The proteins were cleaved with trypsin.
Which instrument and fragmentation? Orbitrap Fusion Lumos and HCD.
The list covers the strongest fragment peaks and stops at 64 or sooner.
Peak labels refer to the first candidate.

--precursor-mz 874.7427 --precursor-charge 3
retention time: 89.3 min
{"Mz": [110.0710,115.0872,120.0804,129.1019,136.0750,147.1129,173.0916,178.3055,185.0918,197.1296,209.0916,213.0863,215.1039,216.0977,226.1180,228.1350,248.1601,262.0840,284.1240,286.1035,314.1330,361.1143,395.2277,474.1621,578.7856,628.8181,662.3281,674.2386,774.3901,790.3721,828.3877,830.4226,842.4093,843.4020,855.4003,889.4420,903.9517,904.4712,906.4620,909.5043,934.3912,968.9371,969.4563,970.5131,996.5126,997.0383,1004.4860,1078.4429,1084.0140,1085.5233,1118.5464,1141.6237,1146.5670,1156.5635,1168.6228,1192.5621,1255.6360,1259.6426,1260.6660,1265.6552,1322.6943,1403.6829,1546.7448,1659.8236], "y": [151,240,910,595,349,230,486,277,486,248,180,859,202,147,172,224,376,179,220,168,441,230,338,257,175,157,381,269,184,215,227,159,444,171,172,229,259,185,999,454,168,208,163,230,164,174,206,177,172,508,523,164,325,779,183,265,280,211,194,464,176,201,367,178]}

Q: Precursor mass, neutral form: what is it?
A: A neutral mass of 2621.206 Da follows from (m/z − 1.00728) × 3.

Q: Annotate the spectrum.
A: 147.1129 y1 +K, 248.1601 y2 +T, 395.2277 y3 +F, 842.4093 y7, 970.5131 y8 +K, 1085.5233 y9 +D, 1156.5635 y10 +A, 578.7856 y10++, 1255.6360 y11 +V, 1546.7448 y14 +GSF, 1659.8236 y15 +L, 830.4226 y15++, 903.9517 y16++ +F, 1084.0140 y19++ +C[Carbamidomethyl]AE, 129.1019 y1-H2O, 115.0872 a2, 284.1240 APD internal, 314.1330 PDT internal, 361.1143 C[Carbamidomethyl]AE internal, 474.1621 PDTC[Carbamidomethyl] internal, 674.2386 PDTC[Carbamidomethyl]AE internal, 120.0804 immonium F

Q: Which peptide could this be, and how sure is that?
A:
#1 AAPDTC[Carbamidomethyl]AEFLGSFVADKTNTMFTK - 99%

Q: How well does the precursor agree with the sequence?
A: From the calculated m/z, 874.7453, an error of -3.0 ppm follows.